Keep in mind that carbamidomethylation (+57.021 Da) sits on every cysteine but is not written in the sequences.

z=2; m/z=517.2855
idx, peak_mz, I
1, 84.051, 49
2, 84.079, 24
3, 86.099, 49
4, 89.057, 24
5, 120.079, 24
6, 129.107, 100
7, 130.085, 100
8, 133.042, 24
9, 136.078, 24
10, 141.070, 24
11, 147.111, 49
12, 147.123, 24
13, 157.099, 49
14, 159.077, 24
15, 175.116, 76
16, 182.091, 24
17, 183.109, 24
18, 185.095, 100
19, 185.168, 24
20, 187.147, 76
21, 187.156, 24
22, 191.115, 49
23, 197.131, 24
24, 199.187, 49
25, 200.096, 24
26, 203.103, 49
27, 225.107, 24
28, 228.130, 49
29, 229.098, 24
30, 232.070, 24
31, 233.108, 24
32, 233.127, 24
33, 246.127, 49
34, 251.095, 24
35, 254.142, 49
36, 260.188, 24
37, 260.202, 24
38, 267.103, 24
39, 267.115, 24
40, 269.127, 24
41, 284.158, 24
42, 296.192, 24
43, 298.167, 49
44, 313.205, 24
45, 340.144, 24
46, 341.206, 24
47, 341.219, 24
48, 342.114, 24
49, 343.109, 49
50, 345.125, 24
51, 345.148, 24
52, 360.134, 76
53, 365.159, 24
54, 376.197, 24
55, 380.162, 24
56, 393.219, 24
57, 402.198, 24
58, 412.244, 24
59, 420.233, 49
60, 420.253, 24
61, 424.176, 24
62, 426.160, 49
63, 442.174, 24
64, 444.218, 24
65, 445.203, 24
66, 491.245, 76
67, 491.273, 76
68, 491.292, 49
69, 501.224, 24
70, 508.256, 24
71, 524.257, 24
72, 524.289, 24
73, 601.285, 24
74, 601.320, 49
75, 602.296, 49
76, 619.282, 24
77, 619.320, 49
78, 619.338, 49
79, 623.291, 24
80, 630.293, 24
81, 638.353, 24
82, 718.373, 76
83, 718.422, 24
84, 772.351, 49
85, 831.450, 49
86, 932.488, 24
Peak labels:
y1	147.11
y2	260.20
y3	420.23
y4	491.27
y4 2+	246.13
y5	619.32
y6	718.37
y7	831.45
y8	932.49
b2	203.10
y1-NH3	130.09
y5-NH3	602.30
b2-H2O	185.10
b3-H2O	298.17
int(LVQ)	341.22
int(QAC)	360.13
Imm-K-NH3	84.08
Imm-C(cam)	133.04
Match: TTLVQACLK
Conf.: 99%
PTMs: only the fixed ones
Monoisotopic mass: 1032.5638 Da
Error: -7.1 ppm
Backbone bonds with an ion: 8 of 8
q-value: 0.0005
Neutral mass: 1032.556 Da
Residues the ladder does not order: none

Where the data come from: The sample: organism: Helicobacter pylori. The protease here was trypsin.